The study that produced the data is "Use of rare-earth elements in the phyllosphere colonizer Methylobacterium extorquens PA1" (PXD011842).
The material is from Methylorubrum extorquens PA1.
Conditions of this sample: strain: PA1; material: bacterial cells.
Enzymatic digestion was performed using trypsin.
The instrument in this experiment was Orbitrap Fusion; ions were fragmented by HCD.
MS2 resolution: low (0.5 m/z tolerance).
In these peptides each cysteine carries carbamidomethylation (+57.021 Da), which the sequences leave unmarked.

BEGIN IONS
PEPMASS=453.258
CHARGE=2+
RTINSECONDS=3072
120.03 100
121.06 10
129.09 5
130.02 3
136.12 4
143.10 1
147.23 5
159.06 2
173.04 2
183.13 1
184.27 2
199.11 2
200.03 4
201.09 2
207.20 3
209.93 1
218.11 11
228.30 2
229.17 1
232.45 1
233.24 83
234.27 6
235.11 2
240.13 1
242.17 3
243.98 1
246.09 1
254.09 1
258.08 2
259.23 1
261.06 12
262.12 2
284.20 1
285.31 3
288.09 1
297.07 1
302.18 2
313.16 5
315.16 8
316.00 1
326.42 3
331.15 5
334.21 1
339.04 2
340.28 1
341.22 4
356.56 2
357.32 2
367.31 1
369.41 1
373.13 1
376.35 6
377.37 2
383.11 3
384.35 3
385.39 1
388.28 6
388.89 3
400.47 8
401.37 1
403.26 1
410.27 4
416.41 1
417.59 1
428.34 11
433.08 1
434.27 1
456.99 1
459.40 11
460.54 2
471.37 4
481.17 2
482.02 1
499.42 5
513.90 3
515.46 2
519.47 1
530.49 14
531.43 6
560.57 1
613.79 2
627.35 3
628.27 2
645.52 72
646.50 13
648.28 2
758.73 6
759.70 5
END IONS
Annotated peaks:
147.23  y1
218.11  y2
388.28  y4
459.40  y5
530.49  y6
645.52  y7
261.06  b2
376.35  b3
233.24  a2
377.37  b3 iso1
460.54  y5 iso1
531.43  y6 iso1
646.50  y7 iso1
Call: FLDAAGLAK [0.99]
Formula: C42H68N10O12 | Cleavages seen: 6 of 8 | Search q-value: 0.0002 | Protein match: Small ribosomal subunit protein bS16 (rpsP, A9W0G1) | Neutral mass: 904.501 Da | Order taken from the database: F1-L2, G6-L7